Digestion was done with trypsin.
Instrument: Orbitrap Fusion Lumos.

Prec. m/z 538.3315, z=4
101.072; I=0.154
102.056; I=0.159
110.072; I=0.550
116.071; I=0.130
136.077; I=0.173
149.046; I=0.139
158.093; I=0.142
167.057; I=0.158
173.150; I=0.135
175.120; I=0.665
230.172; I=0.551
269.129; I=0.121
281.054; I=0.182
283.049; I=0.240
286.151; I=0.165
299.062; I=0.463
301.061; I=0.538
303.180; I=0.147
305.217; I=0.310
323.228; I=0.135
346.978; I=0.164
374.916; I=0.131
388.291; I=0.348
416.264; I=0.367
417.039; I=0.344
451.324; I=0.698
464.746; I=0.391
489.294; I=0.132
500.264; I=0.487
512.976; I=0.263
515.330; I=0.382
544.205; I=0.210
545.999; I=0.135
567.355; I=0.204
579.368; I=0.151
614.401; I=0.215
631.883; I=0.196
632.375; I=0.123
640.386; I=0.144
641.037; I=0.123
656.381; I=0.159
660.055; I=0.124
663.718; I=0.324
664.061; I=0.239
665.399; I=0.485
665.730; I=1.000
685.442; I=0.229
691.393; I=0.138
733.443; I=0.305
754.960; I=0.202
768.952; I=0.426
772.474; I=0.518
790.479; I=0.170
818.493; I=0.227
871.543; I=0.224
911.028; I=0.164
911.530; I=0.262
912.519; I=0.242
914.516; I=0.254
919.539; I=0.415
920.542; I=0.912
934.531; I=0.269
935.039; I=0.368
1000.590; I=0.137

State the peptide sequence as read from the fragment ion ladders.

Precursor m/z 538.3315, charge 4+, neutral mass 2149.297 Da.

With water plus a proton (19.018) as the starting point, the y ladder from the C-terminus reads:
y1 175.120: +156.102 = R
y2 303.180: +128.060 = Q
y3 416.264: +113.084 = L/I
y4 515.330: +99.066 = V
y5 614.401: +99.071 = V
y6 685.442: +71.041 = A
y7 772.474: +87.032 = S
y8 871.543: +99.069 = V
y9 1000.590: +129.047 = E
Intact peptide (MH+) less the final y ion: 1149.71 = residues not identified by this step

What the steps support is [1149.71]EVSAVVLQR; they leave the rest open. Leu and Ile weigh the same, so both are written L.

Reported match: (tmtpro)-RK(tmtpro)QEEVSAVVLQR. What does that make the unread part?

Gap 1149.71 -> (tmtpro)-RK(tmtpro)QE (1149.712)
The whole peptide comes to 2149.283 Da, against 2149.297 measured.

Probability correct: 0.99
Peaks accounted for: immonium Q (101.07); immonium E (102.06); y1-17 (158.09); y1 (175.12); y2-17 (286.15); y2 (303.18); tag ion (305.22); y3 (416.26); b7^3 (489.29); b8^3 (512.98); y4 (515.33); b9^3 (546.00); b4-17^2 (567.36); y5 (614.40); b5-17^2 (631.88); b5^2 (640.39); y6 (685.44); b7^2 (733.44); b8^2 (768.95); y7 (772.47); b9^2 (818.49); y8 (871.54); y9 (1000.59)